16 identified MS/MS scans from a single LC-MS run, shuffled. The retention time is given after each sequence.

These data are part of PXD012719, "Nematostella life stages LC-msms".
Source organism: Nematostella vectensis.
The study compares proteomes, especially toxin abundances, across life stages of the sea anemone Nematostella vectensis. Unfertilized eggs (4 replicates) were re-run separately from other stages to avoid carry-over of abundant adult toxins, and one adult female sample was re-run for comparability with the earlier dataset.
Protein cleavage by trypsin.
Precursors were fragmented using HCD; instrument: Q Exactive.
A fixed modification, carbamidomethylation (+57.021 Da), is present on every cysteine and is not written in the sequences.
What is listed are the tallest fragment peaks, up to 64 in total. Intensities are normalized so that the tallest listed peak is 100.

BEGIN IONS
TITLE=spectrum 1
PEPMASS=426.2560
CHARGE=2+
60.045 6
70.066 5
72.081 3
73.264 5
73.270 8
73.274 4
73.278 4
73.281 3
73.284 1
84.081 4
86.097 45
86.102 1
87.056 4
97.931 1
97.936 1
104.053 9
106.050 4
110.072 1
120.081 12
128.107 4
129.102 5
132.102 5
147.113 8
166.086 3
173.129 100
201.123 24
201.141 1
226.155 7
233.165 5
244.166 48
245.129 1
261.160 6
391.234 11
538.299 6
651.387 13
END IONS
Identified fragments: 60.05 is a1, 70.07 is Imm-P, 84.08 is Imm-K-17, 86.10 is Imm-L/I, 120.08 is Imm-F, 129.10 is y1-18, 147.11 is y1, 173.13 is a2, 201.12 is b2, 226.16 is y2-18, 233.17 is int(LF-28), 244.17 is y2, 245.13 is int(FP), 261.16 is int(LF), 391.23 is y3, 538.30 is y4, 651.39 is y5
Best candidate: SILFFPK (confidence 99%)
Retention time: 93.2 min

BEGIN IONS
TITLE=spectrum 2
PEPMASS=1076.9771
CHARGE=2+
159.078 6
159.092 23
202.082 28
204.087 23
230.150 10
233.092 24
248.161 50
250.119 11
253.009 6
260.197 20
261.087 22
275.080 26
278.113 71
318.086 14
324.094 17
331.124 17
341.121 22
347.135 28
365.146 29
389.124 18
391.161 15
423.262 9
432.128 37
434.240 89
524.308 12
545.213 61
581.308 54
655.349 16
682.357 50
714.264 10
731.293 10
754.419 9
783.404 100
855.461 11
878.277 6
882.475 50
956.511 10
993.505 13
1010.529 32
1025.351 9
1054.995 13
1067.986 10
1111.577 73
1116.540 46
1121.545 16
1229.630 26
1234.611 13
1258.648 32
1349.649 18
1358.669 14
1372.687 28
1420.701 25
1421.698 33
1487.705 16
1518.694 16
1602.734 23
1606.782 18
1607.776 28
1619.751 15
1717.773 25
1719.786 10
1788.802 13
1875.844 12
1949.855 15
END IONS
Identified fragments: 159.08 is int(SA), 159.09 is Imm-W, 202.08 is int(NS), 230.15 is y2-18, 248.16 is y2, 250.12 is a2, 261.09 is b2-17, 278.11 is b2, 347.14 is b3-18, 365.15 is b3, 434.24 is y3, 581.31 is y4, 682.36 is y5, 783.40 is y6, 878.28 is b8-17, 882.48 is y7, 993.51 is y8-17, 1010.53 is y8, 1025.35 is b9-17, 1111.58 is y9, 1258.65 is y10, 1372.69 is y11, 1487.71 is y12, 1602.73 is y13, 1717.77 is y14, 1788.80 is y15, 1875.84 is y16
Best candidate: YNSADDDNFTQVTTFWTK (confidence 99%)
Retention time: 113.1 min

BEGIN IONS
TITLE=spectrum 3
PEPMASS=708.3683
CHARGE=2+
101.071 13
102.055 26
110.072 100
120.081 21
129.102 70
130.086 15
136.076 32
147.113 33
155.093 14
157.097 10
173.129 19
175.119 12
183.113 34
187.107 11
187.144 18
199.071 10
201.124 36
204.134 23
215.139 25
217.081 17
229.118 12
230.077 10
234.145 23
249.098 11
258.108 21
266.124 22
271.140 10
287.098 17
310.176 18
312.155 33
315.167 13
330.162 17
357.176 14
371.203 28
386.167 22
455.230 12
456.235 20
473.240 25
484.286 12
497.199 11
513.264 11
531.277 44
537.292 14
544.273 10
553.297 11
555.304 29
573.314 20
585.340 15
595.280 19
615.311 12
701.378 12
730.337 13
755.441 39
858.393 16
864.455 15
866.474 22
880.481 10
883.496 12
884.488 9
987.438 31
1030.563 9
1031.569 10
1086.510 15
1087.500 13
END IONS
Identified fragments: 101.07 is Imm-Q, 110.07 is Imm-H, 120.08 is Imm-F, 129.10 is a2, 130.09 is y1-17, 147.11 is y1, 157.10 is b2, 234.15 is y2, 271.14 is b3, 287.10 is int(GND), 371.20 is y3, 386.17 is b4, 484.29 is y4, 585.34 is y5, 755.44 is y7, 866.47 is y8-17, 883.50 is y8, 1030.56 is y9, 1031.57 is y9 M+1
Best candidate: VGNDFQGLTLHSK (confidence 99%)
Retention time: 62.8 min

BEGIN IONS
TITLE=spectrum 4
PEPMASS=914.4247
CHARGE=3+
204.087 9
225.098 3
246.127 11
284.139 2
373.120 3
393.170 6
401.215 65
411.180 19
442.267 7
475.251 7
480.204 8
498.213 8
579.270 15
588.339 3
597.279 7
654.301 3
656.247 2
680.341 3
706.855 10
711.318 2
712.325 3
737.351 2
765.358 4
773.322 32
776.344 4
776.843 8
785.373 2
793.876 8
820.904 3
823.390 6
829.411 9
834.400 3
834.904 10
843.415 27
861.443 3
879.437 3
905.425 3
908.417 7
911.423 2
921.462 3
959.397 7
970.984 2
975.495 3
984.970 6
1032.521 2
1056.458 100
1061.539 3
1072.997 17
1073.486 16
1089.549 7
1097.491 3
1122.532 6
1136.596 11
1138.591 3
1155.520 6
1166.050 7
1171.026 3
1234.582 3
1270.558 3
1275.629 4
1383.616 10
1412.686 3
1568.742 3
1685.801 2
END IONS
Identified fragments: 225.10 is int(HS), 246.13 is a2, 284.14 is int(PW), 373.12 is int(PCD), 393.17 is b3-18, 401.22 is y3, 411.18 is b3, 480.20 is y7^2, 498.21 is b4, 579.27 is b5-18, 597.28 is b5, 654.30 is b6, 656.25 is int(PWPCD), 711.32 is b7, 773.32 is y6, 776.34 is y13-17^2, 785.37 is b15-17^2, 793.88 is b15^2, 823.39 is y22^3, 834.40 is b16-18^2, 834.90 is b16-17^2, 843.42 is b16^2, 908.42 is precursor-18^3, 921.46 is b9, 959.40 is y7, 984.97 is b18^2, 1056.46 is y8, 1073.00 is y19^2, 1122.53 is y20^2, 1155.52 is y9, 1166.05 is y21^2, 1171.03 is b21^2, 1234.58 is y22^2, 1383.62 is y11, 1568.74 is y13, 1685.80 is b16
Best candidate: CLHSVGGPLHDGKNNVPWPCDPER (confidence 99%)
Retention time: 64.5 min

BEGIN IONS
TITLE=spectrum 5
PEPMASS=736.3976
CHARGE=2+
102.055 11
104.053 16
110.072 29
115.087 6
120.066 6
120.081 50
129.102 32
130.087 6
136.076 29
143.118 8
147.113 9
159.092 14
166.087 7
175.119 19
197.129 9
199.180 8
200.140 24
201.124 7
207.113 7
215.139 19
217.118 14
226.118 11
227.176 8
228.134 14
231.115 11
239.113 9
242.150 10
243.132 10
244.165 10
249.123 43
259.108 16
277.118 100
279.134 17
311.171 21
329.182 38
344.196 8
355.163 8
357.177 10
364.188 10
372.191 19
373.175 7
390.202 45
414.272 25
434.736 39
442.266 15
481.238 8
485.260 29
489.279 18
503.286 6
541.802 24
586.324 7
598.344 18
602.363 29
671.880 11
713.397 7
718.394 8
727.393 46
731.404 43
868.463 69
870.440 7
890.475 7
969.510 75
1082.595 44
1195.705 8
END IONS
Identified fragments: 102.06 is a1, 110.07 is Imm-H, 120.08 is Imm-F, 175.12 is y1, 197.13 is int(LT-18), 199.18 is int(IL-28), 200.14 is int(NL-28), 201.12 is int(LS), 215.14 is int(LT), 227.18 is int(IL), 228.13 is int(NL), 239.11 is int(TH), 243.13 is int(EL), 249.12 is a2, 259.11 is b2-18, 277.12 is b2, 372.19 is b3-18, 390.20 is b3, 434.74 is y7^2, 481.24 is int(LTHE), 485.26 is y8^2, 489.28 is y4, 503.29 is b4, 541.80 is y9^2, 586.32 is b5-18, 598.34 is y10^2, 602.36 is y5, 671.88 is y11^2, 713.40 is y6-18, 727.39 is precursor-18^2, 731.40 is y6, 868.46 is y7, 870.44 is b7, 969.51 is y8, 1082.60 is y9
Best candidate: EFILTHELSNLR (confidence 99%)
Retention time: 91.6 min

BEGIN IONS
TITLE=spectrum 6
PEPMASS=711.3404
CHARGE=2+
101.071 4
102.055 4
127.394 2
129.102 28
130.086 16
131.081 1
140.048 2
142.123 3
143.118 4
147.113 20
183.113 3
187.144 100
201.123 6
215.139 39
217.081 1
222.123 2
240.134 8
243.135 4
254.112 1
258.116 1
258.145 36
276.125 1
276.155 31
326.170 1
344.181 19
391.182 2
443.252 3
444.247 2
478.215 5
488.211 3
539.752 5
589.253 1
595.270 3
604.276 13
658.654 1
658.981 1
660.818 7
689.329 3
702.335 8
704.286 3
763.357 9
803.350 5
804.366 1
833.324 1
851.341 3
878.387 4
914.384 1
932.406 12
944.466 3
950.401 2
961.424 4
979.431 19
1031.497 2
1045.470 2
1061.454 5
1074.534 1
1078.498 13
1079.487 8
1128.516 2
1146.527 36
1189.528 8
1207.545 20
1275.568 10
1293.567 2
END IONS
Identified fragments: 102.06 is Imm-E, 129.10 is y1-18, 130.09 is y1-17, 147.11 is y1, 183.11 is int(VT-18), 187.14 is a2, 201.12 is int(VT), 215.14 is b2, 217.08 is int(TD), 243.14 is int(LE), 258.15 is y2-18, 276.16 is y2, 326.17 is b3-18, 344.18 is b3, 391.18 is y3, 443.25 is b4, 478.22 is y4, 488.21 is int(DRES), 539.75 is y9^2, 595.27 is y10-18^2, 604.28 is y10^2, 660.82 is y11^2, 702.34 is precursor-18^2, 763.36 is y6, 878.39 is y7, 944.47 is b8, 961.42 is y8-18, 979.43 is y8, 1031.50 is b9, 1078.50 is y9, 1128.52 is b10-18, 1146.53 is b10, 1189.53 is y10-18, 1207.55 is y10, 1275.57 is b11
Best candidate: TLEVTDRESDEK (confidence 99%)
Retention time: 47.5 min

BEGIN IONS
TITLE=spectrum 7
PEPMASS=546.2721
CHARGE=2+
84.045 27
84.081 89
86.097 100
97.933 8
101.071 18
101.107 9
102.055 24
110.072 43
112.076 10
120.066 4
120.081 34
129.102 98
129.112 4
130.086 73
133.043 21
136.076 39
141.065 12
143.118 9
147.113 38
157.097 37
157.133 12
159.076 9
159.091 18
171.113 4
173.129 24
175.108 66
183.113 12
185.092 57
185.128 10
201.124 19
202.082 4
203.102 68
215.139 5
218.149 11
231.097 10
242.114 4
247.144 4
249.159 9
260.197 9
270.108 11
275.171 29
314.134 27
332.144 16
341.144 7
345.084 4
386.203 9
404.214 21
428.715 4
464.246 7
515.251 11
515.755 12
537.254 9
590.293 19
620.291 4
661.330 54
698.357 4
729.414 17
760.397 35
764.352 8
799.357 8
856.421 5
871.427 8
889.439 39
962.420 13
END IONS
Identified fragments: 84.05 is Imm-E-18, 84.08 is Imm-K-17, 101.11 is Imm-K, 102.06 is Imm-E, 129.10 is y1-18, 130.09 is y1-17, 143.12 is int(VA-28), 147.11 is y1, 159.09 is Imm-W, 171.11 is int(VA), 175.11 is a2, 185.09 is b2-18, 201.12 is y2-17, 203.10 is b2, 218.15 is y2, 231.10 is int(TE), 275.17 is y3, 314.13 is b3-18, 332.14 is b3, 386.20 is y4-18, 404.21 is y4, 590.29 is y5, 661.33 is y6, 760.40 is y7, 799.36 is b7-18, 871.43 is y8-18, 889.44 is y8
Best candidate: TTEVAWEGAK (confidence 99%)
Retention time: 54.4 min

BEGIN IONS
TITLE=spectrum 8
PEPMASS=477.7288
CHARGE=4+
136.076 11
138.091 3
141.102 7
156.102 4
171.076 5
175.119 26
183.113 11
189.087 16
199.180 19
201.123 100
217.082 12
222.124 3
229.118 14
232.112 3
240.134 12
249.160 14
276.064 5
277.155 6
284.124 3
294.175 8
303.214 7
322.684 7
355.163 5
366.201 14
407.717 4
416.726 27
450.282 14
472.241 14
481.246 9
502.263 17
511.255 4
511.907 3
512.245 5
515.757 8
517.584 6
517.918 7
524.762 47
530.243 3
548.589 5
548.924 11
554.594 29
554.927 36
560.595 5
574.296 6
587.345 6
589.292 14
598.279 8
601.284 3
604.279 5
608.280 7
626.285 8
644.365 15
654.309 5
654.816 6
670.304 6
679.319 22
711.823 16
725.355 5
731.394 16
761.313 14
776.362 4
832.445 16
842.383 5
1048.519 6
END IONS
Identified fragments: 171.08 is int(TS-18), 175.12 is y1, 189.09 is int(TS), 201.12 is a2, 217.08 is int(SE), 229.12 is b2, 276.06 is int(DC), 294.18 is y4^2, 303.21 is y2, 322.68 is y5^2, 366.20 is y6^2, 407.72 is y7-18^2, 416.73 is y7^2, 450.28 is y3, 472.24 is y8-18^2, 481.25 is y8^2, 515.76 is y9-18^2, 517.58 is y13^3, 517.92 is y13^3 M+1, 524.76 is y9^2, 560.60 is y14^3, 574.30 is y10^2, 587.35 is y4, 601.28 is b5, 644.37 is y5, 654.31 is y11^2, 654.82 is y11^2 M+1, 711.82 is y12^2, 731.39 is y6, 761.31 is b6, 832.45 is y7, 1048.52 is y9
Best candidate: DLEKDCVSETSGHFKR (confidence 99%)
Retention time: 50.0 min

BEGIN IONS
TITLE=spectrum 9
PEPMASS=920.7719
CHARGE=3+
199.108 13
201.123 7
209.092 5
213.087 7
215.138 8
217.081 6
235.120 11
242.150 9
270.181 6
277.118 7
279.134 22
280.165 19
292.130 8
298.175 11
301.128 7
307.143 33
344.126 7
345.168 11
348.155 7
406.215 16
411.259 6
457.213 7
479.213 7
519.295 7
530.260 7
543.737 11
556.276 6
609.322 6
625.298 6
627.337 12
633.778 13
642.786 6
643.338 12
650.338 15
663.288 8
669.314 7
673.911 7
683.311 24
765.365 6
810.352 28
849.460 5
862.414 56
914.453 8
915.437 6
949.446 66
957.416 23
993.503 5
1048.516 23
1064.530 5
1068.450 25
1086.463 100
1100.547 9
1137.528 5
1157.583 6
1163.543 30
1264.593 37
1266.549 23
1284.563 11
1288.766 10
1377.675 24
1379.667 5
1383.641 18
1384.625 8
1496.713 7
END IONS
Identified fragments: 199.11 is int(PT), 201.12 is int(TV), 213.09 is int(PD), 215.14 is int(LT), 217.08 is int(TD), 235.12 is b2, 277.12 is int(FE), 280.17 is int(PTV-18), 298.18 is int(PTV), 307.14 is y2, 344.13 is int(PDM), 345.17 is b3-18, 406.22 is y3, 411.26 is int(PTVL), 457.21 is int(PDML), 479.21 is b8^2, 519.30 is y4, 543.74 is b9^2, 556.28 is int(PDMLV), 627.34 is int(PTVLTD), 633.78 is b11-18^2, 642.79 is b11^2, 650.34 is y5, 663.29 is b6, 683.31 is b12-18^2, 765.37 is y6, 810.35 is b7, 862.41 is y7, 949.45 is y8, 957.42 is b8, 1048.52 is y9, 1068.45 is b9-18, 1086.46 is b9, 1163.54 is y10, 1264.59 is y11, 1266.55 is b11-18, 1284.56 is b11, 1377.68 is y12, 1383.64 is b12, 1496.71 is b13
Best candidate: HPQGENFFEPTVLTDVSPDMLVCK (confidence 99%)
Retention time: 118.4 min

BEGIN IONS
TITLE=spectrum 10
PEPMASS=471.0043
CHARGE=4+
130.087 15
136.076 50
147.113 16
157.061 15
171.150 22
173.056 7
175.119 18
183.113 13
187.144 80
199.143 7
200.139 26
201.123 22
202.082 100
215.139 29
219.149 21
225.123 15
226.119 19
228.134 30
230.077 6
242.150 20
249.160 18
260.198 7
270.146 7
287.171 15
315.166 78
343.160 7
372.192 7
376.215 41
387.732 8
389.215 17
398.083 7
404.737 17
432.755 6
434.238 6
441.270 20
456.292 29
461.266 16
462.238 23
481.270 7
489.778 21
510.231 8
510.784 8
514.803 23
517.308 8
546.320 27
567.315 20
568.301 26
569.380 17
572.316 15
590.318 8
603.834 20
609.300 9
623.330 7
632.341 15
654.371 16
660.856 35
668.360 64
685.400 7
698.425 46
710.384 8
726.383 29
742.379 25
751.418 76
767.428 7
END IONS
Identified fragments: 130.09 is y1-17, 147.11 is y1, 173.06 is int(GD), 200.14 is y2-18, 201.12 is y2-17, 202.08 is b2, 228.13 is int(NI), 230.08 is int(GGD), 287.17 is a3, 315.17 is b3, 343.16 is int(DLN), 372.19 is y4-17, 376.22 is y7^2, 389.22 is y4, 432.76 is y8^2, 434.24 is a4, 462.24 is b4, 481.27 is y9-17^2, 489.78 is y9^2, 517.31 is y5, 546.32 is y10^2, 603.83 is y11^2, 623.33 is y12-18^2, 632.34 is y12^2, 654.37 is y6, 660.86 is y13^2, 710.38 is y14^2, 751.42 is y7
Best candidate: SNIFVGGDLNLPHKGNAK (confidence 99%)
Retention time: 65.1 min

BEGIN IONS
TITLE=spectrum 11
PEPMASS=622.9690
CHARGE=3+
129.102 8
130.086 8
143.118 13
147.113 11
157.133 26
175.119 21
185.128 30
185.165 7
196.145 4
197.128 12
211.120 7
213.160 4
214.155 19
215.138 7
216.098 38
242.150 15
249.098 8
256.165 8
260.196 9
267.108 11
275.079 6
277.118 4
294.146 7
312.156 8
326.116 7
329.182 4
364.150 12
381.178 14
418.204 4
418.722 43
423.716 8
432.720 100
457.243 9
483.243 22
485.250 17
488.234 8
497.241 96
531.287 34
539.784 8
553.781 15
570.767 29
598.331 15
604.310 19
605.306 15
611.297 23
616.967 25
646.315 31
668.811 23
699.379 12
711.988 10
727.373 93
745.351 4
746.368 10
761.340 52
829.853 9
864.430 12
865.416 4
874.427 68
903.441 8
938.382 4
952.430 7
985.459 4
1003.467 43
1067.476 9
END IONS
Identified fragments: 175.12 is y1, 211.12 is b2-17, 249.10 is int(EH-18), 267.11 is int(EH), 381.18 is y6^2, 418.20 is y3, 423.72 is b7-18^2, 432.72 is b7^2, 485.25 is b4, 488.23 is b8-18^2, 497.24 is b8^2, 531.29 is y4, 553.78 is b9^2, 570.77 is y9^2, 598.33 is b5, 611.30 is b10^2, 616.97 is precursor-18^3, 646.32 is y5, 668.81 is b11^2, 699.38 is a6, 727.37 is b6, 761.34 is y6, 864.43 is b7, 874.43 is y7, 985.46 is y8-18, 1003.47 is y8
Best candidate: ARQELEHELDDLNER (confidence 99%)
Retention time: 60.5 min

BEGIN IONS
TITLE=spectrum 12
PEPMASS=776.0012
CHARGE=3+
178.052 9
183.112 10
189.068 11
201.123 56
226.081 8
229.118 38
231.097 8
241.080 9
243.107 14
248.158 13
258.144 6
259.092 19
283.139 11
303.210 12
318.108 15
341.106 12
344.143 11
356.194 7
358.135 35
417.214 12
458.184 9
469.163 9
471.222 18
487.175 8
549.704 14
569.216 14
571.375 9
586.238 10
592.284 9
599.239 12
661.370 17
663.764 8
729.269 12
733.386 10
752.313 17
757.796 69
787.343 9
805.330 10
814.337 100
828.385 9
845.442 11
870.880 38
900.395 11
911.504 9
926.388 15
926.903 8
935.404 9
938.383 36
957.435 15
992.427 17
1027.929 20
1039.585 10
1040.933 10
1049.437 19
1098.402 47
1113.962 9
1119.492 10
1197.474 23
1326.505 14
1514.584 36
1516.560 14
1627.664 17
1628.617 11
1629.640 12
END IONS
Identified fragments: 189.07 is int(GM), 201.12 is a2, 229.12 is b2, 243.11 is int(NQ), 303.21 is y2, 318.11 is int(GME), 344.14 is b3, 356.19 is int(NQI), 358.14 is int(DNQ), 458.18 is b4, 487.18 is int(EDNQ), 549.70 is y8^2, 569.22 is b5-17, 586.24 is b5, 592.28 is y4, 599.24 is y9^2, 663.76 is y10^2, 729.27 is y11^2, 752.31 is y5, 757.80 is y12^2, 805.33 is y13-18^2, 814.34 is y13^2, 870.88 is y14^2, 926.39 is y15-17^2, 938.38 is y7, 1040.93 is y17-17^2, 1049.44 is y17^2, 1098.40 is y8, 1113.96 is y18^2, 1197.47 is y9, 1326.51 is y10, 1514.58 is y12, 1627.66 is y13
Best candidate: VEDNQIIGMEVCGECCERK (confidence 99%)
Retention time: 69.6 min

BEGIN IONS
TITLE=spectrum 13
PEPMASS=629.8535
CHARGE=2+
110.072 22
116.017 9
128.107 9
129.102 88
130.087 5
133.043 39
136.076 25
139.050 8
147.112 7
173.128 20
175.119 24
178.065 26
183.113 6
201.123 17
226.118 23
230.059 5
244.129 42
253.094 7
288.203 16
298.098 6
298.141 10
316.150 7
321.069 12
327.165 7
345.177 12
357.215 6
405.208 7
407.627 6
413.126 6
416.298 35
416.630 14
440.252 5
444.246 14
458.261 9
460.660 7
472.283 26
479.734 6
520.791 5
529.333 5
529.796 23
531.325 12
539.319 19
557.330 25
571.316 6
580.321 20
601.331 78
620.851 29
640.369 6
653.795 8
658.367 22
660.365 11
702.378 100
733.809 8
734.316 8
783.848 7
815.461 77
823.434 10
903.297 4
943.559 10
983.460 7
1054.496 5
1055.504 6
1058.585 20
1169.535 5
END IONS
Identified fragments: 173.13 is a2, 175.12 is y1, 183.11 is b2-18, 201.12 is b2, 244.13 is int(DK), 298.14 is b3-18, 316.15 is b3, 327.17 is int(TDK-18), 345.18 is int(TDK), 357.22 is int(DKL), 405.21 is y3, 444.25 is b4, 458.26 is int(TDKL), 472.28 is y8^2, 520.79 is y9-18^2, 529.33 is a5, 529.80 is y9^2, 539.32 is b5-18, 557.33 is b5, 571.32 is y10-18^2, 580.32 is y10^2, 601.33 is y5, 620.85 is precursor-18^2, 640.37 is b6-18, 702.38 is y6, 815.46 is y7, 943.56 is y8, 1058.59 is y9
Best candidate: VTDKLTPVTER (confidence 99%)
Retention time: 49.4 min

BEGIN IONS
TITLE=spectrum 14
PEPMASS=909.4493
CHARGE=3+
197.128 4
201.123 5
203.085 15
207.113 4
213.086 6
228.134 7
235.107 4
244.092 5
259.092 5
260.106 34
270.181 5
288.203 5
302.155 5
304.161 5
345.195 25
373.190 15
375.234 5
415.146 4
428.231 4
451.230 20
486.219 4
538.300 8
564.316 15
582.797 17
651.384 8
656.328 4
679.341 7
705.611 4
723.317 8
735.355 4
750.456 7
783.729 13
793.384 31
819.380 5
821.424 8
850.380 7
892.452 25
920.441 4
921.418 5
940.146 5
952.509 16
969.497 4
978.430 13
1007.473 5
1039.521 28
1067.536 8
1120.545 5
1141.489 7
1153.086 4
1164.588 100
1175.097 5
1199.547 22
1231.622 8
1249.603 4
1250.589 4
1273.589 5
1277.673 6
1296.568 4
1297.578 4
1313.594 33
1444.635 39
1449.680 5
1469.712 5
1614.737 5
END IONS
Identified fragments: 270.18 is b3, 375.23 is y3, 415.15 is int(PDSD), 486.22 is int(VQEE), 538.30 is y4, 582.80 is y10^2, 651.38 is y5, 656.33 is b6, 750.46 is y6, 819.38 is b7, 920.44 is b8, 952.51 is y8, 1007.47 is b9, 1067.54 is y9, 1120.55 is b10, 1164.59 is y10, 1249.60 is b11, 1277.67 is y11, 1449.68 is b13
Best candidate: GIVQEEYTSLEEALPDSDVLYVTR (confidence 99%)
Looks chimeric with: AMGIMNCFVNDIFER [z=2] - 203.09 is b2, 260.11 is b3, 304.16 is y2, 373.19 is b4, 451.23 is y3, 564.32 is y4, 679.34 is y5, 793.38 is y6, 892.45 is y7, 1039.52 is y8, 1199.55 is y9, 1313.59 is y10, 1444.64 is y11, 1614.74 is y13
Retention time: 134.8 min

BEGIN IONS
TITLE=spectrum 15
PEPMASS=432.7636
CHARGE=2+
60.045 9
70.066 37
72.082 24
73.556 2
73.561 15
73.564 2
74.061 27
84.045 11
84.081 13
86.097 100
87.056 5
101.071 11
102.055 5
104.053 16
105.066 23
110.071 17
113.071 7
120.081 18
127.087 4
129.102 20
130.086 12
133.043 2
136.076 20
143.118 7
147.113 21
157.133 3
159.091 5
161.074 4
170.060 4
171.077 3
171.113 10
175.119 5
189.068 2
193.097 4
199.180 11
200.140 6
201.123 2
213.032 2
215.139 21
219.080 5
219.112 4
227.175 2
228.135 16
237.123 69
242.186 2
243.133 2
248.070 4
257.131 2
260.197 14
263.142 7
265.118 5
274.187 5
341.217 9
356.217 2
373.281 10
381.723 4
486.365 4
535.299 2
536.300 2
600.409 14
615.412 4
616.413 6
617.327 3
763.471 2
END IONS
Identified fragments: 74.06 is a1, 84.08 is Imm-K-17, 86.10 is Imm-L/I, 87.06 is Imm-N, 129.10 is y1-18, 130.09 is y1-17, 136.08 is Imm-Y, 147.11 is y1, 199.18 is int(II-28), 200.14 is int(NI-28), 227.18 is int(II), 228.14 is int(NI), 237.12 is a2, 242.19 is y2-18, 260.20 is y2, 265.12 is b2, 341.22 is int(NII), 373.28 is y3, 486.37 is y4, 600.41 is y5, 763.47 is y6
Best candidate: TYNIILK (confidence 99%)
Retention time: 67.1 min

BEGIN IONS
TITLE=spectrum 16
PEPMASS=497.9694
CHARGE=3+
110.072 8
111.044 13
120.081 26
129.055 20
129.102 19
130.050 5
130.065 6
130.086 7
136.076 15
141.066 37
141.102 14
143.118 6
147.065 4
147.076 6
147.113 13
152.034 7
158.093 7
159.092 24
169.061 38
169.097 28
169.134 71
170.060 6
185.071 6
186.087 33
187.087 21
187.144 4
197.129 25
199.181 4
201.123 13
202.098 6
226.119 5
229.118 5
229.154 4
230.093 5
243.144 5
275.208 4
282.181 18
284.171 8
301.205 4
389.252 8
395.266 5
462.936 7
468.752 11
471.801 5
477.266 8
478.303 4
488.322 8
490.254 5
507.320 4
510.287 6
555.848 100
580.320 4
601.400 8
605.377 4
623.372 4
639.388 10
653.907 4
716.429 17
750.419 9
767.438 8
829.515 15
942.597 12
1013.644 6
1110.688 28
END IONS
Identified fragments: 129.10 is y1-18, 130.09 is y1-17, 147.11 is y1, 158.09 is a2, 169.06 is b2-17, 186.09 is b2, 275.21 is y2, 282.18 is int(PAL), 301.21 is y5^2, 389.25 is y3, 395.27 is int(PALL), 471.80 is y8^2, 478.30 is int(PVPAL), 488.32 is y4, 507.32 is y9^2, 555.85 is y10^2, 601.40 is y5, 605.38 is y11^2, 623.37 is int(PALLDL), 653.91 is y12^2, 716.43 is y6, 829.52 is y7, 942.60 is y8, 1013.64 is y9, 1110.69 is y10
Best candidate: ANPVPALLDLVNKK (confidence 99%)
Retention time: 99.6 min